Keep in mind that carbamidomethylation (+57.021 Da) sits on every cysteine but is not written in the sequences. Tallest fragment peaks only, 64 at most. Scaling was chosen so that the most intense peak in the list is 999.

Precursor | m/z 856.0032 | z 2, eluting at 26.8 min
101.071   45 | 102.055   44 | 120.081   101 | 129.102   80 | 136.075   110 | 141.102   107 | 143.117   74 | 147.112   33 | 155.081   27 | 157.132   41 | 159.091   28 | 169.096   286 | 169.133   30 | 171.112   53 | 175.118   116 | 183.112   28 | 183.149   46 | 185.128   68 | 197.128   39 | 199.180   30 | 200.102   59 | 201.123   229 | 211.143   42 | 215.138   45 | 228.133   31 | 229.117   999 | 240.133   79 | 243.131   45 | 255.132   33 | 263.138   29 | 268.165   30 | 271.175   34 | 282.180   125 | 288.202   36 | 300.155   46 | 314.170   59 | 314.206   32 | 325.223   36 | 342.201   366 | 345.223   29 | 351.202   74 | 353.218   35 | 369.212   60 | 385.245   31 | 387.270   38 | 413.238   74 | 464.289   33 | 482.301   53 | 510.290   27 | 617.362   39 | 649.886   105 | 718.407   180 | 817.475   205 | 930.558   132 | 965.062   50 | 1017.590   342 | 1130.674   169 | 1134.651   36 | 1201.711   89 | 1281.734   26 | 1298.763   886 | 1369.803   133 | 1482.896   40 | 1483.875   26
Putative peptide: VEIAPALSLVTTEVLR [0.99]
Mods: none | Elemental formula: C77H135N19O24 | Calculated mass: 1709.9927 Da | Mass error: -0.5 ppm | Intensity explained: 80% | Neutral mass: 1709.992 Da
Fragment matches:
101.071   45 "unknown" | 102.055   44 "imm E" | 120.081   101 "unknown" | 129.102   80 "unknown" | 136.075   110 "unknown" | 141.102   107 "int(AP-CO)" | 143.117   74 "unknown" | 147.112   33 "unknown" | 155.081   27 "unknown" | 157.132   41 "int(IA-CO)" | 159.091   28 "unknown" | 169.096   286 "int(AP)" | 169.133   30 "unknown" | 171.112   53 "unknown" | 175.118   116 "y1" | 183.112   28 "unknown" | 183.149   46 "unknown" | 185.128   68 "int(IA)" | 197.128   39 "unknown" | 199.180   30 "unknown" | 200.102   59 "unknown" | 201.123   229 "a2" | 211.143   42 "unknown" | 215.138   45 "int(EI-CO)" | 228.133   31 "unknown" | 229.117   999 "b2" | 240.133   79 "int(APA)" | 243.131   45 "int(EI)" | 255.132   33 "unknown" | 263.138   29 "unknown" | 268.165   30 "unknown" | 271.175   34 "y2-NH3" | 282.180   125 "int(IAP)" | 288.202   36 "y2" | 300.155   46 "unknown" | 314.170   59 "int(EIA)" | 314.206   32 "a3" | 325.223   36 "unknown" | 342.201   366 "b3" | 345.223   29 "unknown" | 351.202   74 "unknown" | 353.218   35 "int(IAPA)" | 369.212   60 "int(PALS)" | 385.245   31 "a4" | 387.270   38 "y3" | 413.238   74 "b4" | 464.289   33 "unknown" | 482.301   53 "unknown" | 510.290   27 "b5" | 617.362   39 "y5" | 649.886   105 "y12²⁺" | 718.407   180 "y6" | 817.475   205 "y7" | 930.558   132 "y8" | 965.062   50 "unknown" | 1017.590   342 "y9" | 1130.674   169 "y10" | 1134.651   36 "unknown" | 1201.711   89 "y11" | 1281.734   26 "y12-NH3" | 1298.763   886 "y12" | 1369.803   133 "y13" | 1482.896   40 "y14" | 1483.875   26 "unknown"

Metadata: Peptides were produced with trypsin as the protease. Instrument: Q Exactive HF; fragmentation: HCD.